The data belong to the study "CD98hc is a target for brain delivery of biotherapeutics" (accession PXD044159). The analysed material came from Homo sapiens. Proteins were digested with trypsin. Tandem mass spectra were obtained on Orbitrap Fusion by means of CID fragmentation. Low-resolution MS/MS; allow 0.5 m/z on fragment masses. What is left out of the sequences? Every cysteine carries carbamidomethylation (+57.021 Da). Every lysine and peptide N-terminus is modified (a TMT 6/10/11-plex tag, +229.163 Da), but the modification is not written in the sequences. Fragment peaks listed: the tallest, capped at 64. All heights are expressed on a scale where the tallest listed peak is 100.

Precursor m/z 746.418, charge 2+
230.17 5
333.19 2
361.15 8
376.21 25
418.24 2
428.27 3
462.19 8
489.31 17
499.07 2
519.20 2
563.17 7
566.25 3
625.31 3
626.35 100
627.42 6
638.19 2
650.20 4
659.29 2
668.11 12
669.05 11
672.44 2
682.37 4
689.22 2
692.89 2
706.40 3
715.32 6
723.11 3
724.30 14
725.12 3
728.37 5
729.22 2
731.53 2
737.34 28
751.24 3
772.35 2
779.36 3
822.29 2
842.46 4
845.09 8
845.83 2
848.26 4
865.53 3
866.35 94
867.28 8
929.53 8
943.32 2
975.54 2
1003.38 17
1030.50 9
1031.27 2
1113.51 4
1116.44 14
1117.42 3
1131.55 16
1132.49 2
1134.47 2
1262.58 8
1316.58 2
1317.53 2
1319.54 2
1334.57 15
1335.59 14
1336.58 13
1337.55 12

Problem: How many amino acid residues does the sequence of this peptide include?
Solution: It has 9 residues.

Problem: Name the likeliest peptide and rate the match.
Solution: MTTSTDHLK, probability 99%

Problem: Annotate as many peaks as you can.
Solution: 376.21 = y1 | 489.31 = y2 | 626.35 = y3 | 842.46 = y5 | 929.53 = y6 | 1030.50 = y7 | 1131.55 = y8 | 566.25 = y8^2 | 361.15 = b1 | 462.19 = b2 | 563.17 = b3 | 650.20 = b4 | 751.24 = b5 | 866.35 = b6 | 1003.38 = b7 | 1116.44 = b8 | 724.30 = y4-NH3 | 1113.51 = y8-H2O | 848.26 = b6-H2O | 333.19 = a1 | 737.34 = prec-H2O^2 | 627.42 = y3 isotope | 725.12 = y4-NH3 isotope | 867.28 = b6 isotope | 1117.42 = b8 isotope | 1132.49 = y8 isotope

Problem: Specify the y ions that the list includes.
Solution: y1, y2, y3, y5, y6, y7 and y8.